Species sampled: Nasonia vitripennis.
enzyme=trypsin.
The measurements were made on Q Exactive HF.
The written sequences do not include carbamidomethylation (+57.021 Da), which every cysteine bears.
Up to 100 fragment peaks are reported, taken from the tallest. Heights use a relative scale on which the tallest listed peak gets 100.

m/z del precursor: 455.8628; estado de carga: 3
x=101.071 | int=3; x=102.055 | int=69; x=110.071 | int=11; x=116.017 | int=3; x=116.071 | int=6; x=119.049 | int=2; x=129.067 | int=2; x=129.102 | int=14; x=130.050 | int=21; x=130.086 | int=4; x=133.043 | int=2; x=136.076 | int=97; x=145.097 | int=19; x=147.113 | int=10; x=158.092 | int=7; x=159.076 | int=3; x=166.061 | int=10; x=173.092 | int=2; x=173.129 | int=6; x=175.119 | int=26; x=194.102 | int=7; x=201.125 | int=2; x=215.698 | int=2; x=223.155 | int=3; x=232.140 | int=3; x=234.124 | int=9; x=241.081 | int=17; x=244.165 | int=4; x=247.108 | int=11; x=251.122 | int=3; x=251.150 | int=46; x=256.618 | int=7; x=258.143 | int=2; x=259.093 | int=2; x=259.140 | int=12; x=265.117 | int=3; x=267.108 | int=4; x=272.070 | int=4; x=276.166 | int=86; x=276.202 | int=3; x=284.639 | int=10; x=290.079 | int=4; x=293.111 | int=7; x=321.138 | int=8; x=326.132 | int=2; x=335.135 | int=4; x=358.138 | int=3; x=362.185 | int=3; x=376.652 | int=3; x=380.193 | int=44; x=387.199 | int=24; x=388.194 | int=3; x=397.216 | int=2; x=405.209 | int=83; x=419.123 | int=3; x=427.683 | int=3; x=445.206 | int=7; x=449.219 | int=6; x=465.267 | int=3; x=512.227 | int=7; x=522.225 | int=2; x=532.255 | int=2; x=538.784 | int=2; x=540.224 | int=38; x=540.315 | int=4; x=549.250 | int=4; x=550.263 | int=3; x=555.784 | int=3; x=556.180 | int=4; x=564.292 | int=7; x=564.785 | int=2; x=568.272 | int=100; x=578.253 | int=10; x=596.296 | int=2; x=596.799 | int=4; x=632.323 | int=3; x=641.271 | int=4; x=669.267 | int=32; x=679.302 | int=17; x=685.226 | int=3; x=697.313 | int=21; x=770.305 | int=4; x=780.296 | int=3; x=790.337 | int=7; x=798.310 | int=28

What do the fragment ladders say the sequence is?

For precursor m/z 455.8628 and charge 3+: neutral mass 1364.567 Da.

From the C-terminus, the y series, with water plus one proton (19.018) as its origin:
y1 175.119: +156.101 = R
y2 276.166: +101.047 = T
y3 405.209: +129.043 = E
y4 568.272: +163.063 = Y
y5 697.313: +129.041 = E
Taking the last y ion from MH+ leaves 668.26 = a gap, left open

b series, N-terminal residue first, counted from a proton (1.007):
b2 251.150: +250.143 = possibly H + L/I (order not shown)
b3 380.193: +129.043 = E
b4 540.224: +160.031 = C(+57.02)
b5 669.267: +129.043 = E
b6 798.310: +129.043 = E

Reading, N- to C-terminus: (250.143 Da)ECEEYETR (unresolved stretches are given as masses).

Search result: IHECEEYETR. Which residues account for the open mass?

IH weighs 250.143, for the gap of 250.143.
Whole peptide: calculated 1364.567 Da, measured 1364.567.

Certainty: almost certain
What each peak is:
- y4, 568.272
- imm. Y, 136.076
- y2, 276.166
- y3, 405.209
- imm. E, 102.055
- b2, 251.150
- b3, 380.193
- b4, 540.224
- b5, 669.267
- b6, 798.310
- y1, 175.119
- y3-H2O, 387.199
- y5, 697.313
- y5-H2O, 679.302
- EE-H2O internal, 241.081
- y2-NH3, 259.140
- imm. H, 110.071
- y4 2+, 284.639
- y1-NH3, 158.092
- a4, 512.227
- y3-H2O 2+, 194.102
- EY internal, 293.111
- HECE internal, 556.180
- a5, 641.271
- EC-H2O internal, 272.070
- EC internal, 290.079
- HE internal, 267.108
- b5 2+, 335.135
- y4-H2O, 550.263
- ECE internal, 419.123
- a2, 223.155
- EY-CO internal, 265.117
- b3-H2O, 362.185
- b6-H2O, 780.296
- imm. C(cam), 133.043
- b5-H2O 2+, 326.132
- EE internal, 259.093